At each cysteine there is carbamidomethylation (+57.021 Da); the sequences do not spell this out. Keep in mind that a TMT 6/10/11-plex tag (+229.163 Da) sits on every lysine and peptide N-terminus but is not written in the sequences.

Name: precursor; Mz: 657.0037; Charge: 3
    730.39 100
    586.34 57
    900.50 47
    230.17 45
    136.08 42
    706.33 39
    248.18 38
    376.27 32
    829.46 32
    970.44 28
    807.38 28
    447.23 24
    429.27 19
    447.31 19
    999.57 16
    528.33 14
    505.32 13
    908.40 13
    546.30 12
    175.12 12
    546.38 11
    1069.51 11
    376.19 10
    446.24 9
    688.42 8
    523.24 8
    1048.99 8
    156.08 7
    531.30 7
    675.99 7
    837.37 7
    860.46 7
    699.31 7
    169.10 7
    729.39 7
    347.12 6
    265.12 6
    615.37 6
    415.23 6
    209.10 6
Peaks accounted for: {"175.12": "y1 +R", "376.19": "y3 +SN", "447.23": "y4 +A", "546.30": "y5 +V", "706.33": "y6 +C", "807.38": "y7 +T", "970.44": "y8 +Y", "1069.51": "y9 +V", "429.27": "b2 +AQ", "528.33": "b3 +V", "615.37": "b4 +S", "730.39": "b5 +D", "829.46": "b6 +V", "900.50": "b7 +A", "999.57": "b8 +V", "265.12": "int. YT", "136.08": "imm. Y", "230.17": "whole tag"}
ID: AQVSDVAVYTCVASNR
Confidence: very strong
Chemical formula: C80[13C]4H138N23[15N]O28S | Monoisotopic mass: 1967.9938 Da | Mass error: -2.3 ppm | Explained intensity: 63% | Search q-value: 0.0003 | From protein: Hemicentin-1 (HMCN1, Q96RW7) | Location: 3403-3418 | Protein's organism: Homo sapiens

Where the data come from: Species sampled: Homo sapiens. The sample: material: lung tissue; clinical group: never-smoker lung adenocarcinoma without EGFR or ALK alteration; extract: tryptic peptides, high-pH reversed-phase fraction, global proteome; fraction: 12. Proteolysis was carried out with trypsin. Instrument: Q Exactive (fragmentation by HCD).